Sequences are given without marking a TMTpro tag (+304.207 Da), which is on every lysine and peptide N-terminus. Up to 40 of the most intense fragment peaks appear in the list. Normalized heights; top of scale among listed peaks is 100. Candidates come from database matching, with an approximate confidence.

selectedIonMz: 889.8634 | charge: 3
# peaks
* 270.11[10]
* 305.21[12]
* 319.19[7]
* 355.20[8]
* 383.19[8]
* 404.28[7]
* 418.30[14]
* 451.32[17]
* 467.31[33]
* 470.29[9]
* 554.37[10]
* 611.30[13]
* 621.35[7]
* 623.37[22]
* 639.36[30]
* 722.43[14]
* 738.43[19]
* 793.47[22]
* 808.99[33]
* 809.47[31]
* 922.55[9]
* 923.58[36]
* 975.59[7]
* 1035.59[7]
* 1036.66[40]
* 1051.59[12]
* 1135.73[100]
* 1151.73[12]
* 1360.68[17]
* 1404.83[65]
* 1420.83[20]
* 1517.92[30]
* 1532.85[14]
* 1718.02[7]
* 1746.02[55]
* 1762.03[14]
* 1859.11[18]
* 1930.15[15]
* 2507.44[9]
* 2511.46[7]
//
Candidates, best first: none found

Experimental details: Species sampled: Mus musculus. Experimental condition: strain: C57BL/6J; genotype: wild type; mixed in run: ages 6, 15, 24 and 30 months. Digestion of the proteins employed trypsin. Instrument for these spectra: Orbitrap Fusion Lumos.